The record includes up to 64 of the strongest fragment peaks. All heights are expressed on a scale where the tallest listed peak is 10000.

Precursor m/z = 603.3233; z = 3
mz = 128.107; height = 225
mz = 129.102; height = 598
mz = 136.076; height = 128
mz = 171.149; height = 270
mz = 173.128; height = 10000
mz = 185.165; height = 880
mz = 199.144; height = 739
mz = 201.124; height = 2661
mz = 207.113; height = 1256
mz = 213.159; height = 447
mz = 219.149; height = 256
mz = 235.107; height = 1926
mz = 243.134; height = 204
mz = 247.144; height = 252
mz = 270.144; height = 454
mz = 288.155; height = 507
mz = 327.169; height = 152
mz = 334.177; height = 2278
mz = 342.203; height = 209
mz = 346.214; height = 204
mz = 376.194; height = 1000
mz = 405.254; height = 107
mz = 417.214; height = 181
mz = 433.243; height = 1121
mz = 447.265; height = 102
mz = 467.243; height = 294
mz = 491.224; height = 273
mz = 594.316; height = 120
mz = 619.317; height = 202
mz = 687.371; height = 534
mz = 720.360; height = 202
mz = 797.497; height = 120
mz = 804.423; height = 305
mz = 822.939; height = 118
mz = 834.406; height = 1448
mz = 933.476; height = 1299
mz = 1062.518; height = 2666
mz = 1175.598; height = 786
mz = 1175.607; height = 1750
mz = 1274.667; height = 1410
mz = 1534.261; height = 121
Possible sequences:
- TVSFVVIEVNTKDGGRS - 99%
Elemental formula: C78H130N22O27 | Error: +0.3 ppm | Matched intensity: 91% | Source protein: Small ribosomal subunit protein uS17 (rps17p, A0A060HH64) | Species: Nitrososphaera viennensis | Order not fixed by the main ion series: T1-V2, G14-S17
Peak labels: internal VV-CO at 171.15, a2 at 173.13, internal VI-CO at 185.17, internal VV at 199.14, b2 at 201.12, internal SF-CO at 207.11, internal VI at 213.16, internal FV-CO at 219.15, internal SF at 235.11, internal IE at 243.13, internal FV at 247.14, b3-H2O at 270.14, b3 at 288.16, internal VSF at 334.18, internal VIE at 342.20, internal FVV at 346.21, y4 at 376.19, b4-H2O at 417.21, internal VSFV at 433.24, y9^2 at 467.24, y5 at 491.22, y6 at 619.32, y13^2 at 687.37, y7 at 720.36, y15^2 at 804.42, y8 at 834.41, y9 at 933.48, y10 at 1062.52, y11 at 1175.60, y12 at 1274.67

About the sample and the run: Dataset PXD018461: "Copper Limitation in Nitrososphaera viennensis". The sample is from Nitrososphaera viennensis EN76. Conditions of this sample: strain: EN76; material: cells; treatment: copper limitation (TETA chelator); time: 13 days; extract: TRIzol protein extract. Digestion enzyme: trypsin. Measurements were performed with Q Exactive Plus as the instrument. The software merged each recognised isotope cluster into one peak at charge 1.